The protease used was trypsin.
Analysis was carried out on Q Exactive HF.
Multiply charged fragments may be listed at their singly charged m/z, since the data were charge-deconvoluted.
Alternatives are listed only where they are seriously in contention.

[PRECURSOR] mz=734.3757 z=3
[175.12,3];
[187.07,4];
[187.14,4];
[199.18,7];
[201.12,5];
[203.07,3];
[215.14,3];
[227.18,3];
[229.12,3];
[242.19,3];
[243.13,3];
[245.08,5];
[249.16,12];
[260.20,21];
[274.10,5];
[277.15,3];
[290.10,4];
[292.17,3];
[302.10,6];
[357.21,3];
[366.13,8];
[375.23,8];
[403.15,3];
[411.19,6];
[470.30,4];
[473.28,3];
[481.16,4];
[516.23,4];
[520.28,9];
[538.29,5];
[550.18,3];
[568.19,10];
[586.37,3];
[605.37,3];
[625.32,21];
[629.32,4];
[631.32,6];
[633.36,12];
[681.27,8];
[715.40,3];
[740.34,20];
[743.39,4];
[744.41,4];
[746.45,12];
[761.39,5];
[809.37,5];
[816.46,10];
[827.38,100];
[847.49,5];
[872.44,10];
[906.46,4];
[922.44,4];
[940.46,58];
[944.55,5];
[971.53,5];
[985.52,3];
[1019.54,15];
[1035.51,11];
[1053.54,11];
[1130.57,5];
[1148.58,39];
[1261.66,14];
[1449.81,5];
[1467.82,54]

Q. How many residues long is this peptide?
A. Its length is 19 residues.

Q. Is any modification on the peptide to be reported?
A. No, there is none to report.

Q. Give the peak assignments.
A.
260.20  y2
375.23  y3
538.29  y4
625.32  y5
740.34  y6
827.38  y7
940.46  y8
1053.54  y9
277.15  b2
520.28  b4
633.36  b5
746.45  b6
847.49  b7
1019.54  b9
1148.58  b10
1261.66  b11
242.19  y2-H2O
357.21  y3-H2O
809.37  y7-H2O
1130.57  b10-H2O
249.16  a2
605.37  a5
187.14  int. LT-CO
199.18  int. IL-CO
201.12  int. IS
203.07  int. SD
215.14  int. LT
227.18  int. IL
229.12  int. DI
243.13  int. EL
245.08  int. DE
274.10  int. TGD
290.10  int. SDS
292.17  int. YK
302.10  int. GDE
366.13  int. DSY
403.15  int. TGDE
470.30  int. KDIL
481.16  int. DSYD

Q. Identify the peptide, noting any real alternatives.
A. IYKDILTGDELISDSYDLK (firm)